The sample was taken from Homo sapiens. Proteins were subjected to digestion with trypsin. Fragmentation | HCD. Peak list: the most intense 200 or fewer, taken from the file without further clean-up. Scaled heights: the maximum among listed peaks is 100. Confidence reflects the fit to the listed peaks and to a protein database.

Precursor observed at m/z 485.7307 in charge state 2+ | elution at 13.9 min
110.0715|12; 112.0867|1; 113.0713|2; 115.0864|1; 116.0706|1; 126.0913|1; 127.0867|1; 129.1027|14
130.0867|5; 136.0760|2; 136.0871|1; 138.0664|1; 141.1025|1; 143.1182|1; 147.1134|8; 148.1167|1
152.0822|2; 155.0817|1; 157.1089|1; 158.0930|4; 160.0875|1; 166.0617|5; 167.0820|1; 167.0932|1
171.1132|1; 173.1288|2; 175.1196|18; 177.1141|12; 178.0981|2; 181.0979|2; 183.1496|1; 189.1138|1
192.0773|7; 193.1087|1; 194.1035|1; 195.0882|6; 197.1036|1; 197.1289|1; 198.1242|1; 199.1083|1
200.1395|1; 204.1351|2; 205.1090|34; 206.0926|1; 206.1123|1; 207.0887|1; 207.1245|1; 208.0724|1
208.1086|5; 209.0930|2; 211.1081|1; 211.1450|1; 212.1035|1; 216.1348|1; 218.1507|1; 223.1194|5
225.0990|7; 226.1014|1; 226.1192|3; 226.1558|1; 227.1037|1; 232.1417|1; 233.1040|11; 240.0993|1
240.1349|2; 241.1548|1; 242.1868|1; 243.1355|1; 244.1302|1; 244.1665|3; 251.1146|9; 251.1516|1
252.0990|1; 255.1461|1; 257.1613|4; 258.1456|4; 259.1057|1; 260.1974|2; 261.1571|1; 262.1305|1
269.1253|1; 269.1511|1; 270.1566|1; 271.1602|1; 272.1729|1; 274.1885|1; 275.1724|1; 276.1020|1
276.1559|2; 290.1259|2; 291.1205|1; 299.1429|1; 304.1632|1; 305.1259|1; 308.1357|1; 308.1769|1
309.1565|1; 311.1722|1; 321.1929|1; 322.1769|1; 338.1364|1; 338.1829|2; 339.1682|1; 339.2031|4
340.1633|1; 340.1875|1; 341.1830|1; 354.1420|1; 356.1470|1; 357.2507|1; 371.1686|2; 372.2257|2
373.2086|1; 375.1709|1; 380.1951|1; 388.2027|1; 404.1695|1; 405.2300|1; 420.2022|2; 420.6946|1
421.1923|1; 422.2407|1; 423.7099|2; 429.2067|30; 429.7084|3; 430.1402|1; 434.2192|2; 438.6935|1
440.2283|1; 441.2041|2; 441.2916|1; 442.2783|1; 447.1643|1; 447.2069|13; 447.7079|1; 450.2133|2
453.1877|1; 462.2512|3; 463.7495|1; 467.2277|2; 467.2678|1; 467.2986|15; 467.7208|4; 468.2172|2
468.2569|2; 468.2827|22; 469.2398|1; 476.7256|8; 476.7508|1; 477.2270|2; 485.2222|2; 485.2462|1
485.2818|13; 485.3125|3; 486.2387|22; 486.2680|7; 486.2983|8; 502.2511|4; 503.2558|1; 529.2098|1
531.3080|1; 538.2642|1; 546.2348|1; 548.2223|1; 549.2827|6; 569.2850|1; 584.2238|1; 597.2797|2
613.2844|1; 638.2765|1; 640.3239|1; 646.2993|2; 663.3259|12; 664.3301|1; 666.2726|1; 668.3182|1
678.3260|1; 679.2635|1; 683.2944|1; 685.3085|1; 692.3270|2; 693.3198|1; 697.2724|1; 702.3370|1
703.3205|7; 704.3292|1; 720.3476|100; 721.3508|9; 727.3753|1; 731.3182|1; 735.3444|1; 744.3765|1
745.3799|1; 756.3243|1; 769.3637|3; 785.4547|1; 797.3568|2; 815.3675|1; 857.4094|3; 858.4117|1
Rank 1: [+42.0106]-AHGNSGMVR
Chance of being right: 0.99
Modified residues: acetylation on the N-terminus
Matched intensity: 43%
Bonds covered: 8 of 8
Source protein: Large ribosomal subunit protein eL33 (RPL35A, P18077)
Residues: 77-85
Species: Homo sapiens
Precursor neutral mass: 969.447 Da
Order not shown by the fragments: none
Annotated peaks: imm(H) 110.0715, imm(R-NH3) 112.0867, y1-H2O 157.1089, y1-NH3 158.0930, int(HG-CO) 167.0932, y1 175.1196, int(HG) 195.0882, a2 223.1194, b2-H2O 233.1040, b2 251.1146, y2-NH3 257.1613, int(GNS) 259.1057, y2 274.1885, int(SGM) 276.1020, b3-H2O 290.1259, b3 308.1357, int(SGMV) 375.1709, y3-NH3 388.2027, b4-H2O 404.1695, y3 405.2300, y8-H2O(2+) 420.2022, y8-NH3(2+) 420.6946, y8-NH3(2+)+i 421.1923, y8(2+) 429.2067, y8(2+)+i 429.7084, y4 462.2512, precursor-H2O(2+) 476.7256, precursor-H2O(2+)+i 477.2270, b6-H2O 548.2223, y5 549.2827, y6-NH3 646.2993, y6 663.3259, y6+i 664.3301, b7-H2O 679.2635, b7 697.2724, y7-H2O 702.3370, y7-NH3 703.3205, y7-NH3+i 704.3292, y7 720.3476, y7+i 721.3508, y8 857.4094, y8+i 858.4117